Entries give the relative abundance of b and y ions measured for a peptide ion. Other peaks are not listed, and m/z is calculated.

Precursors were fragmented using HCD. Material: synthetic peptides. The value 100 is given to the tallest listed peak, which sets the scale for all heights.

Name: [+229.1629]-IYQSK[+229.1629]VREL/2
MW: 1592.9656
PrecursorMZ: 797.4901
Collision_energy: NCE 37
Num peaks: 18
343.254 100 b1
417.246 13 y3
437.290 1 y5²⁺
506.318 32 b2
516.314 10 y4
539.837 11 b5²⁺
544.835 3 y7²⁺
589.371 13 b6²⁺
626.367 17 y8²⁺
634.376 23 b3
667.421 39 b7²⁺
721.408 7 b4
731.943 28 b8²⁺
873.572 6 y5
960.604 17 y6
1078.666 4 b5
1088.662 23 y7
1251.726 79 y8

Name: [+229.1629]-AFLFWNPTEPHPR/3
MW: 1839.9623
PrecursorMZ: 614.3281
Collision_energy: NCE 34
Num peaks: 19
175.119 3 y1
253.645 7 y4²⁺
272.172 17 y2
301.207 7 b1
368.690 2 y6²⁺
409.231 3 y3
417.217 33 y7²⁺
448.276 22 b2
474.238 2 y8²⁺
506.283 61 y4
561.360 69 b3
635.326 16 y5
708.428 100 b4
736.374 18 y6
833.426 63 y7
894.508 15 b5
947.469 10 y8
1008.550 13 b6
1133.549 1 y9

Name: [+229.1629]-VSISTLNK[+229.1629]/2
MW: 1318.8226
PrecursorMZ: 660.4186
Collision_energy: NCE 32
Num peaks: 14
329.239 92 b1
376.276 46 y1
416.271 42 b2
490.319 35 y2
529.355 38 b3
603.403 19 y3
616.387 27 b4
704.450 25 y4
717.434 21 b5
791.482 70 y5
830.518 18 b6
904.567 21 y6
944.561 23 b7
991.599 100 y7

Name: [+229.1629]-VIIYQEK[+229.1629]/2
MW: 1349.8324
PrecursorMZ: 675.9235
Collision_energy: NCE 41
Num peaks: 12
329.239 100 b1
376.276 41 y1
442.323 86 b2
505.318 26 y2
555.407 47 b3
633.377 25 y3
718.470 18 b4
796.440 40 y4
846.529 10 b5
909.524 20 y5
975.571 5 b6
1022.608 19 y6

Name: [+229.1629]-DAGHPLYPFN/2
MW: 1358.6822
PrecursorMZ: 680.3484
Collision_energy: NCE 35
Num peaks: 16
133.061 5 y1
280.129 23 y2
345.197 9 b1
354.187 31 b5²⁺
377.182 53 y3
410.729 56 b6²⁺
416.234 6 b2
473.256 27 b3
492.261 21 b7²⁺
540.245 13 y4
540.787 1 b8²⁺
610.315 100 b4
707.367 9 b5
750.382 2 y6
820.451 21 b6
983.515 12 b7

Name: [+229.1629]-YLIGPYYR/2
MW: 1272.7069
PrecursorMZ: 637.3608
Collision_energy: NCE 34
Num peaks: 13
175.119 88 y1
338.182 8 y2
393.234 78 b1
506.318 80 b2
598.298 17 y4
619.402 77 b3
655.320 63 y5
676.423 100 b4
768.404 49 y6
773.476 3 b5
881.488 63 y7
936.539 61 b6
1099.603 22 b7

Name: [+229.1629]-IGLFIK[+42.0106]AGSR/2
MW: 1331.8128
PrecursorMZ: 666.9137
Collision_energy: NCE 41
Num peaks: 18
175.119 51 y1
262.151 5 y2
319.172 15 y3
343.254 48 b1
390.210 20 y4
400.276 48 b2
472.313 3 b6²⁺
513.360 60 b3
560.315 14 y5
660.428 100 b4
673.399 16 y6
773.512 39 b5
820.468 27 y7
933.552 13 y8
943.618 17 b6
990.573 76 y9
1014.655 5 b7
1071.676 4 b8

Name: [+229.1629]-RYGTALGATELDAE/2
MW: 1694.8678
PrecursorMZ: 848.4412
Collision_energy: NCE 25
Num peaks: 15
148.060 2 y1
219.098 2 y2
334.124 1 y3
386.271 1 b1
447.209 2 y4
560.819 2 b9²⁺
625.341 16 b10²⁺
677.299 1 y6
681.883 15 b11²⁺
739.396 100 b12²⁺
774.915 32 b13²⁺
778.441 2 b5
891.525 2 b6
1120.631 1 b9
1249.674 2 b10

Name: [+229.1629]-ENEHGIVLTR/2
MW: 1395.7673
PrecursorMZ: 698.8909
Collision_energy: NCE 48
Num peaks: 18
175.119 53 y1
276.167 11 y2
359.213 24 b1
389.251 8 y3
398.693 100 b5²⁺
455.235 6 b6²⁺
473.256 24 b2
488.319 8 y4
601.403 2 y5
602.298 72 b3
658.425 10 y6
739.357 9 b4
795.484 14 y7
796.379 23 b5
909.463 4 b6
924.526 2 y8
1008.531 2 b7
1038.569 3 y9

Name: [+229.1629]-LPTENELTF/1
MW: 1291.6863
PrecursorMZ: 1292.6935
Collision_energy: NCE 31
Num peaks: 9
343.254 100 b1
440.307 7 b2
541.355 17 b3
670.397 37 b4
784.440 33 b5
913.483 98 b6
950.447 32 y8
1026.567 61 b7
1127.615 35 b8